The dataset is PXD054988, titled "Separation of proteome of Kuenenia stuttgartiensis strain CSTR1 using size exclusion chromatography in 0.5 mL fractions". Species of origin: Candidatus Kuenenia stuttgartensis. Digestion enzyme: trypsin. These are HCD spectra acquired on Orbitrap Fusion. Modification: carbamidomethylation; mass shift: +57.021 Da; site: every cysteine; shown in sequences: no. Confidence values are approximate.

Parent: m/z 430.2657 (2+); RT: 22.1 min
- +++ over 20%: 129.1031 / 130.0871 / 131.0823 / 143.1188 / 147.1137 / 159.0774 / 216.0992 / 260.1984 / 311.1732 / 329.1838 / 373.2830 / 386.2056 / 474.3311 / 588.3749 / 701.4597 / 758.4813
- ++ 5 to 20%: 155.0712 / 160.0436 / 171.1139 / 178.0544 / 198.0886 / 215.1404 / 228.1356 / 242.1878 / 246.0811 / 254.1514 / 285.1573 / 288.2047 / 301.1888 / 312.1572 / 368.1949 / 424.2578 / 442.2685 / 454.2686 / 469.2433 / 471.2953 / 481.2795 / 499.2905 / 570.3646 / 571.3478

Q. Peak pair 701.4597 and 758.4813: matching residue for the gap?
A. The gap amounts to 57.0216; the matching residue is glycine (G) at residue mass 57.0215.

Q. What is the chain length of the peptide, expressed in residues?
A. Its length is 8 residues.

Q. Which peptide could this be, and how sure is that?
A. TGLNTLLK
Probability correct: 99%

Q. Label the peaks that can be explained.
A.
y7	758.48
y5	588.37
b2	159.08
y6	701.46
y2	260.20
internal LNT	329.18
a2	131.08
y1	147.11
y4	474.33
y1-H2O	129.10
internal LNT-H2O	311.17
y1-NH3	130.09
internal NT	216.10
internal GL-CO	143.12
b4	386.21
y3	373.28
y5-NH3	571.35
b4-H2O	368.19
internal LNTL	442.27
internal TL	215.14
internal LN	228.14
internal NT-H2O	198.09
internal GLN	285.16
internal GL	171.11
b3-H2O	254.15
y2-H2O	242.19
y5-H2O	570.36
b5-H2O	469.24

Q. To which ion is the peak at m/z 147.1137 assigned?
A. The signal at m/z 147.1137 is annotated y1: the last residue (K), charge 1+.

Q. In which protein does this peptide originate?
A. Conserved hypothetical cytochrome bc (Fusion) protein (qrc, Q1Q1H2, Kuenenia stuttgartiensis), residues 13 to 20; the same sequence is also encoded elsewhere (other genes: 1).

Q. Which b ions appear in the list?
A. b2 and b4.

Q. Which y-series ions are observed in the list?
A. y1, y2, y3, y4, y5, y6 and y7.